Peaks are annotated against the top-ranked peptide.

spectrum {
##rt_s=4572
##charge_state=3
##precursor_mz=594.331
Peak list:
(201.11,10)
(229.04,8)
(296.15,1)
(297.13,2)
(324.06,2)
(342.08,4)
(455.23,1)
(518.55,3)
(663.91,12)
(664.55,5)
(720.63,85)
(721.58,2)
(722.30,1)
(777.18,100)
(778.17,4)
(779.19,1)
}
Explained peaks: y11^2 663.91, y12^2 +L 720.63, y13^2 +I 777.18, y13^3 518.55, b2 +DL 229.04, b3 +I 342.08, b4 +L 455.23, a2 201.11
Match: DLILEEFVTFDALKK
ID confidence: 0.90
Mods: none | Calculated mass: 1779.9659 Da | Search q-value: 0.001 | Neutral mass: 1779.971 Da | Order taken from the database: D1-L2, E5-K15

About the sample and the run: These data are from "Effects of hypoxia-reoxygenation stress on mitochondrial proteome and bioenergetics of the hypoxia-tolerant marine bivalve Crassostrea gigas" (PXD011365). Species: Magallana gigas. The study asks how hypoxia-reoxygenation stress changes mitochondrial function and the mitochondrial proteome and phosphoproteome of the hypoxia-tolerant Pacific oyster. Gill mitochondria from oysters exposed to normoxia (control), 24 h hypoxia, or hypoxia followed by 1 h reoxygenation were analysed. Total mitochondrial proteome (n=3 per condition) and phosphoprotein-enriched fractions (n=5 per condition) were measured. Sample conditions: material: gill mitochondria. The digesting enzyme was trypsin. Ion dissociation was performed by CID. Fragment m/z values are accurate only to about 0.5.